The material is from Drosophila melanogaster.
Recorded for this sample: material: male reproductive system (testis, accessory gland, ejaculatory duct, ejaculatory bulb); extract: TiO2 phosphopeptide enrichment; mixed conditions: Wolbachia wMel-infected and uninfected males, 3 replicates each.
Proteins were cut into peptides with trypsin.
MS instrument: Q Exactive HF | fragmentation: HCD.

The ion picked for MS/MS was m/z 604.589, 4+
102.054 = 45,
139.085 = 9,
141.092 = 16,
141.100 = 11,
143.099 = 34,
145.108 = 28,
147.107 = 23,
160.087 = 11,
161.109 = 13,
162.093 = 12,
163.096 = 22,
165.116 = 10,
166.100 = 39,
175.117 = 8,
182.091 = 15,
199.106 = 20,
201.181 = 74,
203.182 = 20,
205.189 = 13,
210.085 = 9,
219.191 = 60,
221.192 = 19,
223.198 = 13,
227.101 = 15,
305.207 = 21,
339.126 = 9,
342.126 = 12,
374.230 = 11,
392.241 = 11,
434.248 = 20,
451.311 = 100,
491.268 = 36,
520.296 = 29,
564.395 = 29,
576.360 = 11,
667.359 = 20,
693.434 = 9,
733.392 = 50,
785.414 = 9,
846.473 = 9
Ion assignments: [(451.311, "y1 +K[iTRAQ8plex]"), (785.414, "y8++"), (434.248, "b1 +[iTRAQ8plex]-E"), (491.268, "b2 +G"), (733.392, "b4 +LE"), (846.473, "b5 +L"), (576.360, "a3"), (342.126, "internal PED"), (102.054, "immonium E"), (305.207, "intact tag")]
Matches:
* [iTRAQ8plex]-EGLELPEDESEK[iTRAQ8plex]K[iTRAQ8plex], strong, 90%
Theoretical neutral mass: 2414.3309 Da
Intensity explained: 34%
Taxon: Drosophila melanogaster
Precursor neutral mass: 2414.327 Da